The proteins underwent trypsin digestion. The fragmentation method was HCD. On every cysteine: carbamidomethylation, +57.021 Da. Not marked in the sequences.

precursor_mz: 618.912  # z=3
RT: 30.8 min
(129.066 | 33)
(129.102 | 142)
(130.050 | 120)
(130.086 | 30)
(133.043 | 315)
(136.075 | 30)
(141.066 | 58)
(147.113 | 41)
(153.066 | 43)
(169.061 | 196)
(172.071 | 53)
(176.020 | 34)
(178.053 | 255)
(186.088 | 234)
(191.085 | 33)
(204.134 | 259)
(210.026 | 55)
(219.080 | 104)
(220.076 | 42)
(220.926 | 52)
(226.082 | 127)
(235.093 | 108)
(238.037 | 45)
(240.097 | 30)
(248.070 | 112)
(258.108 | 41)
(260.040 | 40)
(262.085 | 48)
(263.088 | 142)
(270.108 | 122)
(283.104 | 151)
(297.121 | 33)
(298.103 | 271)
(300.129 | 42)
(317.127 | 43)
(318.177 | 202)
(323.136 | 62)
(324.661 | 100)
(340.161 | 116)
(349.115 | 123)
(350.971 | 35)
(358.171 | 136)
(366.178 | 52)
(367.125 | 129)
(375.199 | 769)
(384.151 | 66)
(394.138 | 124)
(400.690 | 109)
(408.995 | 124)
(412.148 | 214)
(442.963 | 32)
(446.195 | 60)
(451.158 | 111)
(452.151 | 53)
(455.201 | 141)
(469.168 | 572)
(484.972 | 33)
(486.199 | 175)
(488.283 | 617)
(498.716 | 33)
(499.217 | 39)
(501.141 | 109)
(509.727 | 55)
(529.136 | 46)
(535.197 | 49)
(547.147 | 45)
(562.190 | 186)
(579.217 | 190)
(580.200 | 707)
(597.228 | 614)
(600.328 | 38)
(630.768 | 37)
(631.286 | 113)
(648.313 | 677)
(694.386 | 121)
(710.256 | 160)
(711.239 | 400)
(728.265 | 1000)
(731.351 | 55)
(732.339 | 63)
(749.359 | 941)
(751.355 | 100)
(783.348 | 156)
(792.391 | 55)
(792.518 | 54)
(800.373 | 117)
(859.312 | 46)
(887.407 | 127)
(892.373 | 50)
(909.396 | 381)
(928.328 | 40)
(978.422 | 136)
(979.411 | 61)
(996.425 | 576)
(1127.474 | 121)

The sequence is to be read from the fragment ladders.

Neutral mass 1853.714 Da (precursor m/z 618.912, 3+).

y ladder, starting at 19.018 for water plus a proton, read from the C-terminus:
y1 147.113: +128.095 = K
y2 204.134: +57.021 = G
y3 318.177: +114.043 = N
y4 375.199: +57.022 = G
y5 488.283: +113.084 = L/I
y6 648.313: +160.030 = C(+57.02)
y7 749.359: +101.046 = T
y8 909.396: +160.037 = C(+57.02)
y9 996.425: +87.029 = S
y10 1127.474: +131.049 = M
How far from the last y ion to MH+? 727.25 = a gap, not read here

For the b series, read from the N-terminus and start from a proton (1.007):
b 169.061: +168.054 = a gap, not read here
b 298.103: +129.042 = E
b 412.148: +114.045 = N
b 469.168: +57.020 = G
b 597.228: +128.060 = Q
b 728.265: +131.037 = M
b 859.312: +131.047 = M

Combined: [gap 168.054]ENGQMMSCTCLGNGK. These steps give only the mass of each gap. I and L are not distinguished.

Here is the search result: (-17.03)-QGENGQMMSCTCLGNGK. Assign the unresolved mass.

168.054 = (-17.03)-QG (calculated 168.053)
The whole peptide comes to 1853.716 Da, against 1853.714 measured.

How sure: 99%
Assigned peaks: b7+ = 728.265 | y7+ = 749.359 | y4+ = 375.199 | b6-NH3+ = 580.200 | y6+ = 648.313 | y5+ = 488.283 | b6+ = 597.228 | y9+ = 996.425 | b5+ = 469.168 | b7-NH3+ = 711.239 | y8+ = 909.396 | immonium C(cam) = 133.043 | b3+ = 298.103 | y2+ = 204.134 | internal-GQ = 186.088 | b4+ = 412.148 | y3+ = 318.177 | b2+ = 169.061 | b6-H2O+ = 579.217 | b7-H2O+ = 710.256 | y1-H2O+ = 129.102 | internal-MM = 263.088 | y8++ = 455.201 | y4-NH3+ = 358.171 | y9-H2O+ = 978.422 | b4-H2O+ = 394.138 | internal-SCT = 349.115 | a3+ = 270.108 | y10+ = 1127.474 | y6-NH3+ = 631.286 | internal-SC = 248.070 | b5-H2O+ = 451.158 | internal-MM-CO = 235.093 | internal-MS = 219.080 | y6++ = 324.661 | a4+ = 384.151 | y7-NH3+ = 732.339 | y8-H2O++ = 446.195 | a2+ = 141.066 | y7-H2O+ = 731.351 | internal-NG = 172.071 | y7-H2O++ = 366.178 | y8-NH3+ = 892.373 | internal-CTCL = 535.197 | internal-CT = 262.085 | b8+ = 859.312 | internal-GQM = 317.127 | internal-SC-CO = 220.076 | internal-NGQ = 300.129 | y1+ = 147.113 | b9-H2O+ = 928.328 | y9++ isotope = 499.217 | y9++ = 498.716 | internal-MS-CO = 191.085 | y1-NH3+ = 130.086